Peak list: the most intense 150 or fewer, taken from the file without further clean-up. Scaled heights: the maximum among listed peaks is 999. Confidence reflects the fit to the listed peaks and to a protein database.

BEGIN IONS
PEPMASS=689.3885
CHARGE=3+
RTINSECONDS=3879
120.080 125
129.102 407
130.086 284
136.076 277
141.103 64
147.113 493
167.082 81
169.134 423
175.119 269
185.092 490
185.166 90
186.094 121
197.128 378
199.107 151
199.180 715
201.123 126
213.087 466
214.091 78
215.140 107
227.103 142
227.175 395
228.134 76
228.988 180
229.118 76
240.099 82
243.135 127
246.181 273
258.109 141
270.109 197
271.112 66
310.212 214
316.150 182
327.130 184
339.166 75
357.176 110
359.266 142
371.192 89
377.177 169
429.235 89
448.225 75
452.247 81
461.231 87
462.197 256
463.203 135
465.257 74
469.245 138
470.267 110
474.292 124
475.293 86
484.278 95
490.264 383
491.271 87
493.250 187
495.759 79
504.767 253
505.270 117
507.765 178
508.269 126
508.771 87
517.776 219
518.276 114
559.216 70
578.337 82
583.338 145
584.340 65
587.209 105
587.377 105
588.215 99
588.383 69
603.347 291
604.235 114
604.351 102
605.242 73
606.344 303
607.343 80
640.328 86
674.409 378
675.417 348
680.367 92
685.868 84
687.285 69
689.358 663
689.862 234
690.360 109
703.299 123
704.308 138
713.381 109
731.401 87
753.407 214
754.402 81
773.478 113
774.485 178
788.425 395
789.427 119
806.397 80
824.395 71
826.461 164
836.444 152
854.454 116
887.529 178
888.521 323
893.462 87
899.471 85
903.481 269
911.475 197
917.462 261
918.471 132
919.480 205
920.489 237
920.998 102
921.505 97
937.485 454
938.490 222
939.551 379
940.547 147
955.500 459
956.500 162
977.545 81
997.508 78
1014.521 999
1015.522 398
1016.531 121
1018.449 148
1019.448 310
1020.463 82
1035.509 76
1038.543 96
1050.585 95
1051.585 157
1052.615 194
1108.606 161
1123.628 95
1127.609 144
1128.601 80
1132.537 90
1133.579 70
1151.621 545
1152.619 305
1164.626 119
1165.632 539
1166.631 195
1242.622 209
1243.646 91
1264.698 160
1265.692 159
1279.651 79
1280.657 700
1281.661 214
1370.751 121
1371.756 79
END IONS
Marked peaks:
| m/z | ion |
|---|---|
| 175.12 | y1 +R |
| 377.18 | y3 +SD |
| 490.26 | y4 +L |
| 603.35 | y5 +I |
| 731.40 | y6 +Q |
| 788.43 | y7 +G |
| 917.46 | y8 +E |
| 1014.52 | y9 +P |
| 507.77 | y9^2 |
| 1127.61 | y10 +I |
| 1242.62 | y11 +D |
| 1370.75 | y12 +K |
| 685.87 | y12^2 |
| 920.49 | y16^2 |
| 227.18 | b2 +IL |
| 484.28 | b4 +EQ |
| 583.34 | b5 +V |
| 939.55 | b8 +IKD |
| 1052.62 | b9 +I |
| 713.38 | y6-18 |
| 899.47 | y8-18 |
| 997.51 | y9-17 |
| 911.48 | y16-18^2 |
| 199.18 | a2 |
| 316.15 | internal-LSD |
| 339.17 | internal-EQV-18 |
| 357.18 | internal-EQV |
| 371.19 | internal-LEQ |
| 429.24 | internal-ILSD |
| 491.27 | y4+i |
| 508.27 | y9^2+i |
| 508.77 | y9^2+2i |
| 584.34 | b5+i |
| 604.35 | y5+i |
| 789.43 | y7+i |
| 918.47 | y8+i |
| 921.00 | y16^2+i |
| 921.51 | y16^2+2i |
| 940.55 | b8+i |
| 1015.52 | y9+i |
| 1016.53 | y9+2i |
| 1371.76 | y12+i |
Top candidate: ILEQVIKDIPEGQILSDR (99%)
Modified residues: none
Precursor error: +0.8 ppm
Observed mass: 2065.144 Da
Stretches of unproven order: E3-Q4, S16-D17

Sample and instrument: Sample conditions: organism: Metallosphaera javensis; material: whole cells; treatment: none (host monoculture). The protease used was trypsin. Acquisition details: instrument Orbitrap Exploris 480, fragmentation HCD.